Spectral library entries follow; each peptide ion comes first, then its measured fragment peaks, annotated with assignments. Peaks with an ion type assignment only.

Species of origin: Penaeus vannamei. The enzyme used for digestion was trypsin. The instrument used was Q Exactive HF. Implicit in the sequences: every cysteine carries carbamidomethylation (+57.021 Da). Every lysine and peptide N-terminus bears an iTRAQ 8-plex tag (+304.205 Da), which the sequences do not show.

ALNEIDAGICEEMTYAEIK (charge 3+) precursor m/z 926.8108
102.056, 80 Imm-E
104.053, 69 Imm-M
133.043, 244 Imm-C(cam)
136.076, 305 Imm-Y
171.112, 45 internal GI
233.095, 63 internal MT
235.107, 52 internal YA
237.124, 78 internal TY-CO
241.081, 50 internal EE-H2O
244.092, 67 internal NE
259.092, 111 internal EE
262.087, 85 internal CE-CO
265.117, 48 internal TY
290.081, 389 internal CE
305.209, 190 intact tag
357.175, 44 internal LNE
364.149, 53 internal YAE
376.248, 247 b1
401.114, 74 internal CEE-H2O
419.123, 538 internal CEE
451.316, 999 y1
489.332, 218 b2
564.401, 486 y2
603.377, 131 b3
675.434, 107 y3-H2O
693.444, 331 y3
732.418, 363 b4
764.481, 549 y4
845.502, 302 b5
960.530, 385 b6
1028.589, 214 y6
1031.567, 310 b7
1071.557, 53 b8-NH3
1088.587, 766 b8
1159.629, 88 y7
1201.671, 675 b9
1270.671, 68 y8-H2O
1361.701, 97 b10
1619.776, 52 b12
Posterior probability: 0.99

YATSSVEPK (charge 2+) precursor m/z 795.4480
136.076, 48 Imm-Y
305.209, 395 intact tag
440.280, 146 a1
451.315, 404 y1
468.273, 583 b1
511.320, 36 a2
539.311, 258 b2
548.369, 999 y2
622.349, 60 b3-H2O
640.360, 143 b3
659.398, 105 y3-H2O
677.421, 103 y3
709.389, 53 b4-H2O
727.385, 83 b4
786.440, 110 precursor-H2O 2+
814.420, 148 b5
863.510, 50 y5
895.485, 122 b6-H2O
913.497, 129 b6
950.555, 68 y6
1042.533, 348 b7
1051.592, 86 y7
1122.629, 114 y8
1139.579, 42 b8
Posterior probability: 0.99

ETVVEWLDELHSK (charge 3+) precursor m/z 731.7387
102.055, 232 Imm-E
110.072, 999 Imm-H
159.092, 877 Imm-W
183.112, 72 internal TV-H2O
201.124, 146 internal TV
215.140, 89 internal EL-CO
229.118, 188 internal VE
243.132, 60 internal EL
245.075, 70 internal DE
251.148, 79 internal LH
305.209, 268 intact tag
329.202, 178 y3-H2O 2+
338.207, 397 y3 2+
358.159, 73 internal LDE
385.741, 58 y4-H2O 2+
394.745, 66 y4 2+
415.197, 107 internal VEW
434.254, 308 b1
451.316, 581 y1
459.270, 78 y5 2+
517.291, 93 b2-H2O
535.300, 184 b2
538.348, 860 y2
573.323, 59 y7 2+
606.374, 109 a3
616.357, 81 b3-H2O
634.369, 389 b3
675.408, 479 y3
726.059, 79 precursor-NH3 3+
733.441, 365 b4
788.496, 136 y4
862.481, 762 b5
917.524, 78 y5
1032.567, 202 y6
1048.554, 258 b6
1145.630, 76 y7
1276.672, 136 b8
1405.721, 148 b9
Posterior probability: 0.99